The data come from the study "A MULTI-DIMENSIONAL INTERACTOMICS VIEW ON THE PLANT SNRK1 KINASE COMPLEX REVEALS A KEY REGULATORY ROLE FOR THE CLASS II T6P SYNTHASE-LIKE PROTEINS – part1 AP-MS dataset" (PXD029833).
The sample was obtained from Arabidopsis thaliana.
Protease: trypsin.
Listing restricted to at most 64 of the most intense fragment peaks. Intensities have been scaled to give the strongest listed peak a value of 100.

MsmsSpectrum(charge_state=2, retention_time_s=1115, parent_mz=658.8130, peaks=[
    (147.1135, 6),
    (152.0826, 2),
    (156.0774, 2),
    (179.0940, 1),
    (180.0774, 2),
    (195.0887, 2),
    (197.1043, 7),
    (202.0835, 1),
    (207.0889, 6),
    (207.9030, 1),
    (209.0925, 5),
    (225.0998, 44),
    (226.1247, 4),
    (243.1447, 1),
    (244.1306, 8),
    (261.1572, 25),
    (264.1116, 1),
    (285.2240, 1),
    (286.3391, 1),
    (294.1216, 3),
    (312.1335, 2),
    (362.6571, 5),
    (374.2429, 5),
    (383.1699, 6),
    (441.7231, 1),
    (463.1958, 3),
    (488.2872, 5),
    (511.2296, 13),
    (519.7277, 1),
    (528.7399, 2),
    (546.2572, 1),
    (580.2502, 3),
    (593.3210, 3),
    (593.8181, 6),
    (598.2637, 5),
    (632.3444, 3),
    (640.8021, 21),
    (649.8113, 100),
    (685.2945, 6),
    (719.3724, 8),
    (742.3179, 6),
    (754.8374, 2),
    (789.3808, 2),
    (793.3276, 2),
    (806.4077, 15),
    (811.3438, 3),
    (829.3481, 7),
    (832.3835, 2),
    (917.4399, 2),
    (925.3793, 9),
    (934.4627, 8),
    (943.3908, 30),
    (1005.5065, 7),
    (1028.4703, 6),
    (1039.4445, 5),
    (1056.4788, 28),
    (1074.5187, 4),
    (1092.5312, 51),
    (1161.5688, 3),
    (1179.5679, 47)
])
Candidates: {"HSSAQSSGSNINK": "99%"}
Molecular formula: C51H85N19O22
Calculated monoisotopic mass: 1315.6117 Da
Precursor mass error: -0.2 ppm
Matched intensity: 88%
Cleavages seen: 12 of 12
Observed mass: 1315.611 Da
Peak annotations:
- 147.11: y1
- 197.10: a2
- 202.08: internal-SN
- 207.09: b2-H2O
- 225.10: b2
- 243.14: y2-H2O
- 244.13: y2-NH3
- 261.16: y2
- 294.12: b3-H2O
- 312.13: b3
- 362.66: b8-H2O(2+)
- 374.24: y3
- 383.17: b4
- 463.20: b10-H2O(2+)
- 488.29: y4
- 511.23: b5
- 528.74: b11(2+)
- 580.25: b6-H2O
- 598.26: b6
- 632.34: y6
- 649.81: p-H2O(2+)
- 685.29: b7
- 719.37: y7
- 742.32: b8
- 789.38: y8-NH3
- 806.41: y8
- 811.34: b9-H2O
- 829.35: b9
- 917.44: y9-NH3
- 925.38: b10-H2O
- 934.46: y9
- 943.39: b10
- 1005.51: y10
- 1039.44: b11-NH3
- 1056.48: b11
- 1074.52: y11-H2O
- 1092.53: y11
- 1161.57: y12-H2O
- 1179.57: y12